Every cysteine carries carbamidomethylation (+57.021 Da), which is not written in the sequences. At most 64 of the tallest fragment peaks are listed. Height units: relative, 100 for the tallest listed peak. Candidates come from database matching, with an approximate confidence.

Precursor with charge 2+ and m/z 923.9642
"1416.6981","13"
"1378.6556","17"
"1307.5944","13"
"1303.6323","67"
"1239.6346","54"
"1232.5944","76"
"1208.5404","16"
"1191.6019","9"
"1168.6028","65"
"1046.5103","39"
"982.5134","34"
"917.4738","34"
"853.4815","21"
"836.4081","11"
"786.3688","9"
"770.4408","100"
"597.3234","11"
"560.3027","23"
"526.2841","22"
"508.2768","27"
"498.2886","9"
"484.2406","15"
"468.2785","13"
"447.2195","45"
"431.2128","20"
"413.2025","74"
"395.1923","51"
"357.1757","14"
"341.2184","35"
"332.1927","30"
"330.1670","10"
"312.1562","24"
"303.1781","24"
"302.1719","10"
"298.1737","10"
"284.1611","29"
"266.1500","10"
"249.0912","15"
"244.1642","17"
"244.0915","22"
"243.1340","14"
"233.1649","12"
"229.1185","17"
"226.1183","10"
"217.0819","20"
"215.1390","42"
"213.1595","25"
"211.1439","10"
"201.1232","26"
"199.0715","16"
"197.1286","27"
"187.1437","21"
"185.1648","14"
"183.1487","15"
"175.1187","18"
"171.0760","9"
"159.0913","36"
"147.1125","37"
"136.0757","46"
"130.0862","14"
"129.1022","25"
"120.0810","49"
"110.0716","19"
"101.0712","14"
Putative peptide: ESITLAWEM(ox)PLIDGGAK (near certain, 99%)
Mods: oxidation on M9
Monoisotopic mass: 1845.9183 Da
Mass error: -2.4 ppm
From protein: Titin isoform X1 (ttn.1, A0AC58GHJ4)
Residues: 15205-15221
Stretches of unproven order: E1-S2, P10-L11, G14-A16
Ion assignments: 147.1125 -> y1; 332.1927 -> y4; 447.2195 -> y5; 560.3027 -> y6; 770.4408 -> y8; 917.4738 -> y9; 1046.5103 -> y10; 1232.5944 -> y11; 1303.6323 -> y12; 217.0819 -> b2; 330.1670 -> b3; 431.2128 -> b4; 129.1022 -> y1-H2O; 130.0862 -> y1-NH3; 201.1232 -> y2-NH3; 853.4815 -> y9-CH4SO; 982.5134 -> y10-CH4SO; 1168.6028 -> y11-CH4SO; 1239.6346 -> y12-CH4SO; 199.0715 -> b2-H2O; 312.1562 -> b3-H2O; 413.2025 -> b4-H2O; 526.2841 -> b5-H2O; 597.3234 -> b6-H2O; 302.1719 -> a3; 183.1487 -> internal PL-CO; 187.1437 -> internal IT-CO; 197.1286 -> internal IT-H2O; 211.1439 -> internal PL; 215.1390 -> internal IT; 229.1185 -> internal ID; 159.0913 -> Imm-W

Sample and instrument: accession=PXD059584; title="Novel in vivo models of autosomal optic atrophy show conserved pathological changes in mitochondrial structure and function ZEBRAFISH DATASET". Source organism: Danio rerio. Proteins were cut into peptides with trypsin. The instrument used was Q Exactive. The software merged each recognised isotope cluster into one peak at charge 1.